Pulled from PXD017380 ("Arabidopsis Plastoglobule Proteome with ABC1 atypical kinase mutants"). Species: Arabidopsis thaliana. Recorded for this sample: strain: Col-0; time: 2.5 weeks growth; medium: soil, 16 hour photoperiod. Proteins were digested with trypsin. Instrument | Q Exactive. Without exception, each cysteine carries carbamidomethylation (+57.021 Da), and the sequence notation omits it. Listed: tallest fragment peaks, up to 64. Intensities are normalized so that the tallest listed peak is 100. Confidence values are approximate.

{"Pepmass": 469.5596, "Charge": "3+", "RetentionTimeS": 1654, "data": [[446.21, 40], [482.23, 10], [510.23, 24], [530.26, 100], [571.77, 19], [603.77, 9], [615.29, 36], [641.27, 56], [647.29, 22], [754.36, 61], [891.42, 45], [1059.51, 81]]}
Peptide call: ISM[+15.9949]PAHLMYDGR, very strong, 99%
Calculated mass: 1405.6482 Da
Precursor mass error: +6.2 ppm
Matched intensity: 98%
Bonds covered: 7 of 11
Residues whose order the peaks leave open: P4-A5, Y9-R12
What each peak is: 446.21: y7²⁺; 510.23: y4; 530.26: y9²⁺; 571.77: y10-CH4SO²⁺; 603.77: y10²⁺; 615.29: y11-CH4SO²⁺; 641.27: y5; 647.29: y11²⁺; 754.36: y6; 891.42: y7; 1059.51: y9